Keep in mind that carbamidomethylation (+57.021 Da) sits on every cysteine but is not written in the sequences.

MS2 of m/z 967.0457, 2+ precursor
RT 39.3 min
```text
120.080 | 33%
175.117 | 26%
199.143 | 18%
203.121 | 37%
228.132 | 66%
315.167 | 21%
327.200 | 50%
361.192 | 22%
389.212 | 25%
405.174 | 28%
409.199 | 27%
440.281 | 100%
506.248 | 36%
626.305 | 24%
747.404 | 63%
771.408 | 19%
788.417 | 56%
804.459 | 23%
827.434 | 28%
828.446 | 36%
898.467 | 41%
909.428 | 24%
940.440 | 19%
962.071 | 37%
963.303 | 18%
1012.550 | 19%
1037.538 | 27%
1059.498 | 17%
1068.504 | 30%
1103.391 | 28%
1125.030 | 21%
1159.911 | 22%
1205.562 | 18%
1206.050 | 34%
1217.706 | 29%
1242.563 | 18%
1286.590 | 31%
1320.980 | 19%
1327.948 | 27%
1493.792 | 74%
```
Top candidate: INVLPLGSGAIAGNPLGVDR
How sure: fairly high
Close rivals: n/a
PTMs: none
Theoretical neutral mass: 1932.0793 Da
Matched intensity: 37%
Bond coverage: 7 of 19
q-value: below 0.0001
Source protein: Argininosuccinate lyase (ASL, P04424)
Position in protein: 194-213
Order not shown by the fragments: I1-N2, P5-I11, G13-G17, V18-D19
Peaks accounted for:
```text
120.080 | 33% ?
175.117 | 26% y1
199.143 | 18% ?
203.121 | 37% ?
228.132 | 66% b2
315.167 | 21% ?
327.200 | 50% b3
361.192 | 22% ?
389.212 | 25% y3
405.174 | 28% ?
409.199 | 27% ?
440.281 | 100% b4
506.248 | 36% ?
626.305 | 24% ?
747.404 | 63% y16(2+)
771.408 | 19% ?
788.417 | 56% ?
804.459 | 23% ?
827.434 | 28% y8
828.446 | 36% ?
898.467 | 41% y9
909.428 | 24% ?
940.440 | 19% ?
962.071 | 37% ?
963.303 | 18% ?
1012.550 | 19% ?
1037.538 | 27% ?
1059.498 | 17% ?
1068.504 | 30% ?
1103.391 | 28% ?
1125.030 | 21% ?
1159.911 | 22% ?
1205.562 | 18% ?
1206.050 | 34% ?
1217.706 | 29% ?
1242.563 | 18% ?
1286.590 | 31% ?
1320.980 | 19% ?
1327.948 | 27% ?
1493.792 | 74% y16
```

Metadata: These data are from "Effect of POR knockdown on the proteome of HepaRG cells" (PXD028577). The sample was sourced from Homo sapiens. Conditions of this sample: strain: HepaRG; material: differentiated HepaRG cells. Cleavage enzyme: trypsin. Mass spectrometer used: 6550 iFunnel Q-TOF LC/MS.